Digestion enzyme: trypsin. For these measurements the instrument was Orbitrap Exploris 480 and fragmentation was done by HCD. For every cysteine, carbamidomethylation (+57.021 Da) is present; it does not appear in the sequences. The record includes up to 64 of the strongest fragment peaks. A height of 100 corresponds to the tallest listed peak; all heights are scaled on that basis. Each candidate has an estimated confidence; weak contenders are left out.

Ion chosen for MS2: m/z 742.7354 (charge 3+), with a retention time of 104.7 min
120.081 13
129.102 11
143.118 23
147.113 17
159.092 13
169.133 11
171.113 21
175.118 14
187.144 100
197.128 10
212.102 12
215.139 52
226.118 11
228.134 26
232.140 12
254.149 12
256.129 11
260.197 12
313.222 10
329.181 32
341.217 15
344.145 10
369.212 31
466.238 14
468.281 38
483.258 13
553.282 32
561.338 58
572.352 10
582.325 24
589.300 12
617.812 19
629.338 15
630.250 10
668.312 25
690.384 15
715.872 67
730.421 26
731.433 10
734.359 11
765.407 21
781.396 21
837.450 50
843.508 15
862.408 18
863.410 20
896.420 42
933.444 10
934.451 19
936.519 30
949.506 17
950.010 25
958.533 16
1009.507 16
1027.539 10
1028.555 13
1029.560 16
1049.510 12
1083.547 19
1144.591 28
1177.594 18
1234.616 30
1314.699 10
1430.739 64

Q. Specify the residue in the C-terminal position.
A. It is arginine (R).

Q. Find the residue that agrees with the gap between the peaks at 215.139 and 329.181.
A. They sit 114.042 apart, and that matches asparagine (N) (residue mass 114.043).

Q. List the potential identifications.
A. TINPTGIVPVGPALDLDSPHGR
Estimated probability: 99%
Other candidates: none found

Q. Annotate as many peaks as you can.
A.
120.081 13 ?
129.102 11 ?
143.118 23 ?
147.113 17 ?
159.092 13 ?
169.133 11 ?
171.113 21 ?
175.118 14 y1
187.144 100 a2
197.128 10 b2-H2O
212.102 12 internal NP
215.139 52 b2
226.118 11 internal GPA
228.134 26 ?
232.140 12 y2
254.149 12 internal PVG
256.129 11 internal PTG
260.197 12 ?
313.222 10 ?
329.181 32 b3
341.217 15 ?
344.145 10 internal DLD
369.212 31 internal PTGI
466.238 14 ?
468.281 38 internal PTGIV
483.258 13 ?
553.282 32 y5
561.338 58 ?
572.352 10 ?
582.325 24 ?
589.300 12 y11 2+
617.812 19 y12 2+
629.338 15 ?
630.250 10 ?
668.312 25 y6
690.384 15 ?
715.872 67 y14 2+
730.421 26 ?
731.433 10 ?
734.359 11 ?
765.407 21 y15 2+
781.396 21 y7
837.450 50 ?
843.508 15 ?
862.408 18 ?
863.410 20 ?
896.420 42 y8
933.444 10 ?
934.451 19 ?
936.519 30 ?
949.506 17 y19 2+
950.010 25 y19 2+ isotope
958.533 16 ?
1009.507 16 y9
1027.539 10 ?
1028.555 13 ?
1029.560 16 ?
1049.510 12 ?
1083.547 19 ?
1144.591 28 ?
1177.594 18 y11
1234.616 30 y12
1314.699 10 ?
1430.739 64 y14
Probable co-eluting peptide: AVGLDADLSAGGLGLR (2+, m/z 742.91): b2 (171.113), b3 (228.134), b4 (341.217), y6 (572.352), y8 (730.421), y9 (843.508), y10 (958.533), y12 (1144.591), y14 (1314.699)